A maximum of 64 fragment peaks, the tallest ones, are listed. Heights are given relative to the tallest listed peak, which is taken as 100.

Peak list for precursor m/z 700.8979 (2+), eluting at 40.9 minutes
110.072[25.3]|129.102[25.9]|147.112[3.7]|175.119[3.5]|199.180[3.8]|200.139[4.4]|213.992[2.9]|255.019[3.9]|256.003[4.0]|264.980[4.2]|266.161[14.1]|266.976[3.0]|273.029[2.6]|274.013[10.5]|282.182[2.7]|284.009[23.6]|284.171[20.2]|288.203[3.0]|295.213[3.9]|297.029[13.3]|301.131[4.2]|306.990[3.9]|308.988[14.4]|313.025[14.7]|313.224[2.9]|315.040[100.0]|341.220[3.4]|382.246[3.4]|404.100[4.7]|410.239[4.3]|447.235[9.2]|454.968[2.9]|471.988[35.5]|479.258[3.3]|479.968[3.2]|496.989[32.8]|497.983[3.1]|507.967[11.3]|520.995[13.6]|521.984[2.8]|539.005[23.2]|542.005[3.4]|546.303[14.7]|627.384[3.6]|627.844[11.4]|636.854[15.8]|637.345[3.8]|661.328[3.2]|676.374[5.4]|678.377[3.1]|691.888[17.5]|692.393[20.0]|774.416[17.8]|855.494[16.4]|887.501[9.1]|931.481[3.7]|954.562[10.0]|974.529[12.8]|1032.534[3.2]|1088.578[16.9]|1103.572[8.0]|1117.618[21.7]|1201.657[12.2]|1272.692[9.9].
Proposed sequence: KALNSIIDVYHK, confident
Mods: none
Chemical formula: C64H105N17O18
Mass error: -0.8 ppm
Explained intensity: 47%
Protein: Protein S100-A8 (S100A8, P05109)
Protein positions: 7-18
Observed mass: 1399.781 Da
Peak assignments: 110.07 -> immonium H | 129.10 -> y1-H2O | 147.11 -> y1 | 200.14 -> b2 | 266.16 -> y2-H2O | 284.17 -> y2 | 295.21 -> b3-H2O | 301.13 -> int. YH | 313.22 -> b3 | 410.24 -> b4-NH3 | 447.24 -> y3 | 479.26 -> y8-NH3 2+ | 546.30 -> y4 | 627.38 -> b6 | 627.84 -> b11 2+ | 636.85 -> y11 2+ | 661.33 -> y5 | 691.89 -> precursor-H2O 2+ | 692.39 -> precursor-NH3 2+ | 774.42 -> y6 | 855.49 -> b8 | 887.50 -> y7 | 954.56 -> b9 | 974.53 -> y8 | 1088.58 -> y9 | 1117.62 -> b10 | 1201.66 -> y10 | 1272.69 -> y11

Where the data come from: Organism(s): Homo sapiens. Fragmentation technique: HCD.